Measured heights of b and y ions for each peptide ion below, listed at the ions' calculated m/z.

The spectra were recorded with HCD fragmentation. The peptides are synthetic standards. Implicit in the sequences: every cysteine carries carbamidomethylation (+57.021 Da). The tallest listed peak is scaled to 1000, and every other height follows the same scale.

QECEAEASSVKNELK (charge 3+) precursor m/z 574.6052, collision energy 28
- 147.113 | 198 y1
- 258.108 | 198 b2
- 260.197 | 363 y2
- 316.192 | 15 y5(2+)
- 365.727 | 35 y6(2+)
- 389.239 | 9 y3
- 409.243 | 76 y7(2+)
- 418.139 | 23 b3
- 452.759 | 173 y8(2+)
- 488.277 | 429 y9(2+)
- 503.282 | 100 y4
- 552.798 | 459 y10(2+)
- 588.317 | 1000 y11(2+)
- 618.219 | 14 b5
- 631.377 | 182 y5
- 652.838 | 718 y12(2+)
- 730.446 | 79 y6
- 731.809 | 8 b13(2+)
- 732.854 | 772 y13(2+)
- 747.261 | 25 b6
- 788.351 | 55 b14(2+)
- 797.375 | 99 y14(2+)
- 817.478 | 141 y7
- 818.299 | 12 b7
- 904.510 | 180 y8
- 975.547 | 133 y9
- 1104.589 | 29 y10
- 1175.627 | 25 y11

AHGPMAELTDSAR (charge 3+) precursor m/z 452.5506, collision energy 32
- 175.119 | 220 y1
- 209.103 | 260 b2
- 246.156 | 58 y2
- 266.125 | 116 b3
- 275.135 | 31 y5(2+)
- 333.188 | 594 y3
- 448.215 | 598 y4
- 494.218 | 160 b5
- 549.263 | 1000 y5
- 565.255 | 319 b6
- 662.347 | 310 y6
- 694.298 | 523 b7
- 791.389 | 53 y7
- 807.382 | 61 b8
- 862.427 | 22 y8

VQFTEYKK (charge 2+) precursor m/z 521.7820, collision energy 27
- 147.113 | 51 y1
- 228.134 | 509 b2
- 275.208 | 30 y2
- 375.203 | 40 b3
- 408.219 | 20 y6(2+)
- 438.271 | 57 y3
- 472.248 | 179 y7(2+)
- 476.250 | 8 b4
- 567.314 | 36 y4
- 605.293 | 11 b5
- 668.361 | 165 y5
- 768.356 | 12 b6
- 815.430 | 1000 y6
- 896.451 | 7 b7
- 943.488 | 92 y7

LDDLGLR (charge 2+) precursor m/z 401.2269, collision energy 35
- 175.119 | 361 y1
- 229.118 | 221 b2
- 288.203 | 45 y2
- 344.145 | 147 b3
- 345.224 | 360 y3
- 458.309 | 1000 y4
- 573.336 | 769 y5
- 688.362 | 868 y6

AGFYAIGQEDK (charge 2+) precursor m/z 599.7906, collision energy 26
- 129.066 | 14 b2
- 147.113 | 15 y1
- 262.140 | 64 y2
- 276.134 | 356 b3
- 391.182 | 54 y3
- 439.198 | 173 b4
- 462.227 | 96 y8(2+)
- 510.235 | 296 b5
- 519.241 | 60 y4
- 535.761 | 129 y9(2+)
- 564.272 | 18 y10(2+)
- 576.262 | 875 y5
- 623.319 | 93 b6
- 680.340 | 11 b7
- 689.346 | 688 y6
- 760.384 | 1000 y7
- 923.447 | 688 y8
- 1070.515 | 57 y9
- 1127.537 | 42 y10

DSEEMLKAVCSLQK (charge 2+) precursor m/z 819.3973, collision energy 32
- 147.113 | 294 y1
- 203.066 | 153 b2
- 275.171 | 254 y2
- 332.109 | 187 b3
- 388.255 | 107 y3
- 461.151 | 695 b4
- 467.263 | 34 y8(2+)
- 475.287 | 179 y4
- 523.805 | 68 y9(2+)
- 589.325 | 136 y10(2+)
- 592.192 | 467 b5
- 635.318 | 444 y5
- 653.846 | 213 y11(2+)
- 705.276 | 227 b6
- 718.368 | 117 y12(2+)
- 734.387 | 366 y6
- 761.884 | 228 y13(2+)
- 805.424 | 1000 y7
- 833.371 | 68 b7
- 904.408 | 279 b8
- 933.519 | 941 y8
- 1003.477 | 216 b9
- 1046.603 | 523 y9
- 1163.507 | 26 b10
- 1177.643 | 214 y10
- 1250.539 | 97 b11
- 1306.686 | 100 y11
- 1363.623 | 33 b12
- 1491.682 | 32 b13

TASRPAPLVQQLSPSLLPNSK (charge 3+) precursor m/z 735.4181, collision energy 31
- 147.113 | 16 y1
- 173.092 | 27 b2
- 234.145 | 70 y2
- 341.188 | 106 b7(2+)
- 348.188 | 36 y3
- 397.730 | 90 b8(2+)
- 416.225 | 60 b4
- 428.250 | 159 y8(2+)
- 445.241 | 1000 y4
- 447.264 | 180 b9(2+)
- 471.766 | 27 y9(2+)
- 511.293 | 132 b10(2+)
- 513.278 | 9 b5
- 558.325 | 163 y5
- 575.322 | 170 b11(2+)
- 584.315 | 156 b6
- 631.864 | 90 b12(2+)
- 671.409 | 72 y6
- 675.380 | 42 b13(2+)
- 681.368 | 12 b7
- 758.441 | 101 y7
- 794.452 | 482 b8
- 855.493 | 578 y8
- 893.520 | 521 b9
- 942.525 | 384 y9
- 1021.579 | 208 b10
- 1055.609 | 124 y10
- 1149.637 | 113 b11
- 1183.668 | 41 y11
- 1262.722 | 42 b12
- 1311.727 | 19 y12
- 1349.754 | 61 b13

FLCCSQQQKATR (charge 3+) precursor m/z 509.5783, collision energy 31
- 175.119 | 48 y1
- 238.153 | 7 y4(2+)
- 261.160 | 103 b2
- 276.167 | 50 y2
- 347.204 | 103 y3
- 366.212 | 8 y6(2+)
- 421.190 | 16 b3
- 430.241 | 26 y7(2+)
- 473.757 | 117 y8(2+)
- 475.299 | 63 y4
- 553.772 | 313 y9(2+)
- 603.357 | 63 y5
- 626.284 | 27 b10(2+)
- 633.788 | 1000 y10(2+)
- 690.330 | 199 y11(2+)
- 731.416 | 78 y6
- 859.474 | 47 y7
- 946.506 | 112 y8
- 1106.537 | 36 y9

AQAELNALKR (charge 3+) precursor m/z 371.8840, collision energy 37
- 152.111 | 8 y2(2+)
- 175.119 | 943 y1
- 200.103 | 268 b2
- 208.653 | 20 y3(2+)
- 244.171 | 125 y4(2+)
- 271.140 | 25 b3
- 301.193 | 106 y5(2+)
- 303.214 | 368 y2
- 357.735 | 78 y6(2+)
- 416.298 | 437 y3
- 422.256 | 29 y7(2+)
- 457.775 | 7 y8(2+)
- 487.335 | 696 y4
- 601.378 | 1000 y5
- 714.462 | 492 y6
- 843.505 | 82 y7
- 914.542 | 16 y8

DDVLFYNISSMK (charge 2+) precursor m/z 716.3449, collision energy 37
- 147.113 | 180 y1
- 231.061 | 953 b2
- 278.153 | 135 y2
- 330.130 | 1000 b3
- 365.185 | 360 y3
- 443.214 | 117 b4
- 452.217 | 655 y4
- 565.301 | 242 y5
- 679.344 | 379 y6
- 842.408 | 705 y7
- 989.476 | 586 y8
- 1102.560 | 287 y9

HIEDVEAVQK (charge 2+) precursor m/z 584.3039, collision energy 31
- 147.113 | 468 y1
- 251.150 | 1000 b2
- 275.171 | 425 y2
- 374.240 | 103 y3
- 380.193 | 95 b3
- 397.688 | 137 b7(2+)
- 445.277 | 185 y4
- 495.220 | 105 b4
- 574.320 | 78 y5
- 594.288 | 213 b5
- 673.388 | 102 y6
- 723.331 | 309 b6
- 788.415 | 134 y7
- 794.368 | 665 b7
- 893.436 | 505 b8
- 917.457 | 968 y8
- 1021.495 | 103 b9
- 1030.542 | 381 y9

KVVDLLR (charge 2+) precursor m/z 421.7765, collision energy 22
- 175.119 | 44 y1
- 228.171 | 98 b2
- 288.203 | 16 y2
- 308.195 | 3 y5(2+)
- 327.239 | 29 b3
- 357.729 | 7 y6(2+)
- 401.287 | 147 y3
- 442.266 | 63 b4
- 516.314 | 167 y4
- 555.350 | 11 b5
- 615.382 | 1000 y5
- 668.434 | 24 b6
- 714.451 | 693 y6